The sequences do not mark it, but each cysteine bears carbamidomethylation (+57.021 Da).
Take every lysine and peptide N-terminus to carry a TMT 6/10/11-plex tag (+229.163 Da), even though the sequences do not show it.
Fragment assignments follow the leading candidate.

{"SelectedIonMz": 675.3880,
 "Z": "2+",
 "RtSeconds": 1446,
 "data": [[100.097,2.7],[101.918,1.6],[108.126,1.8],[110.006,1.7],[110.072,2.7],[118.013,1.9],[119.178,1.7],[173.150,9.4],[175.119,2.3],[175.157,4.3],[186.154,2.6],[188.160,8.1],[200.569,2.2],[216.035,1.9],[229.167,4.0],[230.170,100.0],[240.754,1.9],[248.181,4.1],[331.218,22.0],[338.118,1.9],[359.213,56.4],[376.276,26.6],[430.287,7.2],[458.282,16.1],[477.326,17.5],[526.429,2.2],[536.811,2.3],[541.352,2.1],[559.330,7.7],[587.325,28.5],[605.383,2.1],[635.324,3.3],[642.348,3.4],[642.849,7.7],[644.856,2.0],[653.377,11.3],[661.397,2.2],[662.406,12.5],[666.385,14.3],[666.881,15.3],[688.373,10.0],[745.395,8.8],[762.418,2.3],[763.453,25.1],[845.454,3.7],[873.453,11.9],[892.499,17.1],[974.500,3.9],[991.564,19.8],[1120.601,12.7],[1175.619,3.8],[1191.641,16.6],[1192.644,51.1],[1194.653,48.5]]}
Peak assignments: y1 +K = 376.28 | y2 +T = 477.33 | y3 +Q = 605.38 | y4 +G = 662.41 | y5 +T = 763.45 | y6 +E = 892.50 | y7 +V = 991.56 | b1 +E = 359.21 | b2 +V = 458.28 | b3 +E = 587.33 | b4 +T = 688.37 | b5 +G = 745.40 | b6 +Q = 873.45 | b7 +T = 974.50 | a1 = 331.22 | a2 = 430.29 | a3 = 559.33 | a6 = 845.45 | precursor-H2O++ = 666.39 | precursor-NH3++ = 666.88 | tag ion = 230.17
Hits:
* EVETGQTK (99%)
Modifications: only the fixed ones
Theoretical neutral mass: 1348.7604 Da
Mass error: +0.8 ppm
Matched intensity: 65%
Backbone bonds with an ion: 7 of 7
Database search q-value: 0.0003
Source protein: Tripartite motif containing 25 (LOC100711119, I3J5Q6)
Taxon: Oreochromis niloticus
Measured neutral mass: 1348.761 Da

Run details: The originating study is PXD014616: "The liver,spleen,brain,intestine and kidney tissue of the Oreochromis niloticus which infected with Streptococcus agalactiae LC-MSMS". Sample: Oreochromis niloticus niloticus. Experimental condition: fraction: 5. Digestion enzyme: trypsin. Acquired on Q Exactive with HCD.